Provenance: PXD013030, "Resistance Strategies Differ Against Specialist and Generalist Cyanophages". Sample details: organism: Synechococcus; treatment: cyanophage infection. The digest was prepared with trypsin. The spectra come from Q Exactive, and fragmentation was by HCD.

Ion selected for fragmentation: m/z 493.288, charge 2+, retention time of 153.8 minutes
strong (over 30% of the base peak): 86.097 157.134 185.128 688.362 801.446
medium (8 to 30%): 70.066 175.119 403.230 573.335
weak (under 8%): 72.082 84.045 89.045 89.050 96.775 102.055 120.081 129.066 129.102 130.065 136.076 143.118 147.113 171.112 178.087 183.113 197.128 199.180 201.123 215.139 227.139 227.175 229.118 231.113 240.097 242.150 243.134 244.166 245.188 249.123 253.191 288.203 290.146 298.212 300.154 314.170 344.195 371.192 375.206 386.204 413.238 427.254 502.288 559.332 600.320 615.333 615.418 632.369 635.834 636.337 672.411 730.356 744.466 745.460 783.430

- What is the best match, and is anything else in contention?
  {"ALELLAMPK": "85%"}

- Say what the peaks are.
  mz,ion
70.066,immonium P
84.045,immonium E-H2O
86.097,immonium L/I
102.055,immonium E
129.102,y1-H2O
147.113,y1
157.134,a2
185.128,b2
199.180,int LL-CO
215.139,int LE-CO
227.139,y2-NH3
227.175,int LL
243.134,int LE
244.166,y2
298.212,int LLA
314.170,b3
375.206,y3
427.254,b4
559.332,y5
672.411,y6
801.446,y7

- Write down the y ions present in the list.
  y1, y2, y3, y5, y6 and y7.

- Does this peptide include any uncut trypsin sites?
  No site was missed.